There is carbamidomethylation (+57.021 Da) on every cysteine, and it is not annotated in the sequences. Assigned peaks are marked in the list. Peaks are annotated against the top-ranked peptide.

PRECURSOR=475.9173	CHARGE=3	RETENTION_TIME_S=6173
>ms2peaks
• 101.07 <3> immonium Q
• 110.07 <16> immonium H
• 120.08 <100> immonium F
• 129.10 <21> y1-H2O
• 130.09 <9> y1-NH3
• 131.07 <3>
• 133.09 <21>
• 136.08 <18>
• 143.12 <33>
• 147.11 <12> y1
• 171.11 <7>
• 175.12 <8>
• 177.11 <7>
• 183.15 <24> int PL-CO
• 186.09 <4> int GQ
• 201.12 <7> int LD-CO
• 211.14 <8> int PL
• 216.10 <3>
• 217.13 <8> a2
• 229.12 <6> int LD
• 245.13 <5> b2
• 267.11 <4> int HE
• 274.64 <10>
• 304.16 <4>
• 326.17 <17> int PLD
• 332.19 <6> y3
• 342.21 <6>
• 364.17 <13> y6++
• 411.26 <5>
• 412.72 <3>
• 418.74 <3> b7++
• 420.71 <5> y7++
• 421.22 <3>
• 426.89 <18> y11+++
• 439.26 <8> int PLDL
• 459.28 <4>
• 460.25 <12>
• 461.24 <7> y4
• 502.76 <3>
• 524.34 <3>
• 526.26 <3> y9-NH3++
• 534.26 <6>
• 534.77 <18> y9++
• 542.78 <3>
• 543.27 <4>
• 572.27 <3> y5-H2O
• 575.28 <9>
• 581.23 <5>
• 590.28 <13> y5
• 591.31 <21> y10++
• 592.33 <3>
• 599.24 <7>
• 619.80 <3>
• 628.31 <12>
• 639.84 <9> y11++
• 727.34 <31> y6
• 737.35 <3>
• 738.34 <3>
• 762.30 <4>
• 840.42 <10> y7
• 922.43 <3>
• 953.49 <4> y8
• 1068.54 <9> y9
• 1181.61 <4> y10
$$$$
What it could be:
* FPLDLIHEEGQK: very high
Chemical formula: C65H100N16O20; Precursor mass error: +0.1 ppm; Matched intensity: 66%; Cleavages seen: 10 of 11; Protein match: Mitochondrial import inner membrane translocase subunit TIM50 (TIM50, Q02776); Residues: 393-404; Measured neutral mass: 1424.730 Da; Order not shown by the fragments: G10-Q11

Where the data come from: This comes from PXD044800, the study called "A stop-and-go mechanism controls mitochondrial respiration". Species sampled: Saccharomyces cerevisiae. Sample conditions: material: mitochondria. The proteins underwent trypsin digestion. The instrument in this experiment was Orbitrap Exploris 480.